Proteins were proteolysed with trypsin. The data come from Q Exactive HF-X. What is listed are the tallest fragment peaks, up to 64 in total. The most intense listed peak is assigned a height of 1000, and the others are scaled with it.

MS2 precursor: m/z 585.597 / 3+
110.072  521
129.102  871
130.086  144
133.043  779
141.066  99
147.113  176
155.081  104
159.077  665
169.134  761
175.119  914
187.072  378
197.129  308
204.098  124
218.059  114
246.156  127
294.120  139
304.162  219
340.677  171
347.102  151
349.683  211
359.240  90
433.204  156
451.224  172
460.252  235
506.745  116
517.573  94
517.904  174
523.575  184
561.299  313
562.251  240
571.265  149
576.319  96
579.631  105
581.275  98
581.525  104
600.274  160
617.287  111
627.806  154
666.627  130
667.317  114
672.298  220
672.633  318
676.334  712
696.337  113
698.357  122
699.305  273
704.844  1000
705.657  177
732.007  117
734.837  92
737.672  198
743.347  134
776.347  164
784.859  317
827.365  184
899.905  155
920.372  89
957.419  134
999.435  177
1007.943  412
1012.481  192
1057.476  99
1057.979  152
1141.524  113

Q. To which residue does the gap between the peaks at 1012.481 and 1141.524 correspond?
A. A difference of 129.043 is observed; it matches glutamate (E), residue mass 129.043.

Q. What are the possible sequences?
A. DAC[Carbamidomethyl]GPLEK[Carbamidomethyl]QHEEER
Confidence: 90%

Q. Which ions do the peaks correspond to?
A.
y11++: 704.844
y1: 175.119
C(cam) immonium: 133.043
y10++: 676.334
a2: 159.077
H immonium: 110.072
b2: 187.072
y12++: 784.859
y5: 699.305
y4: 562.251
y2: 304.162
y7: 1012.481
y12+++: 523.575
y6: 827.365
y12-NH3++: 776.347
y3: 433.204
y9++: 627.806
b3: 347.102
y8++: 571.265
y7++: 506.745
internal C[Carbamidomethyl]G: 218.059
y11-NH3++: 696.337
y8: 1141.524
internal GP: 155.081